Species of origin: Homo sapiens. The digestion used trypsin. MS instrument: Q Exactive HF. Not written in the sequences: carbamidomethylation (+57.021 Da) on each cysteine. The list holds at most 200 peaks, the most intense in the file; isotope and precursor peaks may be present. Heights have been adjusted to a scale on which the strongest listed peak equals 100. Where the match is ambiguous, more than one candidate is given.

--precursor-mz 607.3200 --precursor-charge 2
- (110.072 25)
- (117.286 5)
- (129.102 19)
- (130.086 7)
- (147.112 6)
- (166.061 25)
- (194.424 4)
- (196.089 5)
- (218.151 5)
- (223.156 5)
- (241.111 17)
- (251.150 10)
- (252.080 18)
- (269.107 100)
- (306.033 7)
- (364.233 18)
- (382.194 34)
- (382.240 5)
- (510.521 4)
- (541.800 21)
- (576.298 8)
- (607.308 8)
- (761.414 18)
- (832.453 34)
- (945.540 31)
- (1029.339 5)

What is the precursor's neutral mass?
The neutral mass is 1212.625 Da, from (m/z − 1.00728) × 2.

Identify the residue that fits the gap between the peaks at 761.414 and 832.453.
The gap equals 71.039 and corresponds to alanine (A), which has a residue mass of 71.037.

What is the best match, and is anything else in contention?
MHLAGKTEQAK (very strong)

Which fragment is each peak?
y1 +K	147.112
y2 +A	218.151
y5 +TEQ	576.298
y7 +GK	761.414
y8 +A	832.453
y9 +L	945.540
y10^2 +H	541.800
b2 +MH	269.107
b3 +L	382.194
y1-H2O	129.102
y1-NH3	130.086
a2	241.111
int HL-CO	223.156
int HL	251.150
imm(H)	110.072

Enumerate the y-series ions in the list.
y1, y2, y5, y7, y8, y9 and y10.